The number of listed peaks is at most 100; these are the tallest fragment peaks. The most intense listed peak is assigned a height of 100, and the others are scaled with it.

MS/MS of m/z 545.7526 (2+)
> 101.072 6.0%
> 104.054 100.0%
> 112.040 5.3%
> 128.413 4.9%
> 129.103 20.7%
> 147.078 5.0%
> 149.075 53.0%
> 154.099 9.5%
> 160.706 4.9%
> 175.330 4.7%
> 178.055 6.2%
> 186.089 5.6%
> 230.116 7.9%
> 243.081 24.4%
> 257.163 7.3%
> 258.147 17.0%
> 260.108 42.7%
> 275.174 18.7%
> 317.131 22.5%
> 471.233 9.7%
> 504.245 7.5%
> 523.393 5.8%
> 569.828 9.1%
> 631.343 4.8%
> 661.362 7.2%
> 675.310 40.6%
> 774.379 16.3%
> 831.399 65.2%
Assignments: 275.174 (y2 +QK), 504.245 (y4 +ND), 675.310 (y6 +GN), 774.379 (y7 +V), 831.399 (y8 +G), 260.108 (b2 +MQ), 317.131 (b3 +G), 129.103 (y1-H2O), 257.163 (y2-H2O), 258.147 (y2-NH3), 471.233 (y9-H2O++), 243.081 (b2-NH3), 186.089 (internal QG), 101.072 (imm. Q), 104.054 (imm. M)
Call: MQGVGNNDQK
Confidence in the match: 99%
Formula: C42H71N15O17S
Theoretical neutral mass: 1089.4873 Da
Error: +3.1 ppm
Bonds covered: 5 of 9
Species: Marchantia polymorpha
Observed mass: 1089.491 Da
Termini: one end was not made by the enzyme
Stretches of unproven order: M1-Q2, G5-N6, N7-D8, Q9-K10

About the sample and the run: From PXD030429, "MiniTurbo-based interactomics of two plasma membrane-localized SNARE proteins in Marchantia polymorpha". The sample derives from Marchantia polymorpha. Proteins were proteolysed with trypsin. Acquisition details: instrument Q Exactive, fragmentation HCD.